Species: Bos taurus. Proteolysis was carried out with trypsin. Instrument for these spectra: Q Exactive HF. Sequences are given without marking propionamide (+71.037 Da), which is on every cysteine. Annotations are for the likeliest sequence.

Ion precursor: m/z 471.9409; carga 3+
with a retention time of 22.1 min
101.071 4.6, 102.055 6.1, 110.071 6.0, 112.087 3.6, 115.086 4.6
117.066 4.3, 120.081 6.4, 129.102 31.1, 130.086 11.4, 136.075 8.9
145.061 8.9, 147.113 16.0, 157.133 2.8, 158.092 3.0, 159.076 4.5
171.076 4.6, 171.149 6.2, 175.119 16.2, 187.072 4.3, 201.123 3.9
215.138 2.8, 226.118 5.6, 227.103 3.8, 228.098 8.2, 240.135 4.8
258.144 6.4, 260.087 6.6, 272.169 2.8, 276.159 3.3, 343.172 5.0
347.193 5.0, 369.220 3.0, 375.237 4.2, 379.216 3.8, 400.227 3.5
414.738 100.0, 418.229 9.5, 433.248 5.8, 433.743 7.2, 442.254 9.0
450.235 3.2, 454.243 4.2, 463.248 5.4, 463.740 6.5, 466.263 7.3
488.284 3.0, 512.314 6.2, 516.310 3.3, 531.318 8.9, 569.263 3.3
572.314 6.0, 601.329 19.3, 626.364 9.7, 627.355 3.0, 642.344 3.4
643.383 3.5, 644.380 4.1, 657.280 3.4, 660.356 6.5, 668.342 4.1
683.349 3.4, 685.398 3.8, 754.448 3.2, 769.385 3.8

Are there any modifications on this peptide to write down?
No.

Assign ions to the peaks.
147.113 -> y1, 276.159 -> y2, 347.193 -> y3, 418.229 -> y4, 531.318 -> y5, 660.356 -> y6, 512.314 -> b4, 626.364 -> b5, 754.448 -> b6, 442.254 -> b7²⁺, 129.102 -> y1-H2O, 130.086 -> y1-NH3, 258.144 -> y2-H2O, 642.344 -> y6-H2O, 369.220 -> b6-NH3²⁺, 433.248 -> b7-H2O²⁺, 433.743 -> b7-NH3²⁺, 466.263 -> prec-NH3³⁺, 102.055 -> imm(E), 112.087 -> imm(R-NH3)

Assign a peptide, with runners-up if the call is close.
LRELNKELAAEK
Estimated confidence: very high, 99%
Other possibilities: none close

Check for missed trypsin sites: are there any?
2, after R2 and K6.

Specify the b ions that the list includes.
b4, b5, b6 and b7.

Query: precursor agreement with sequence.
Using the theoretical m/z of 471.9402, one obtains an error of +1.5 ppm.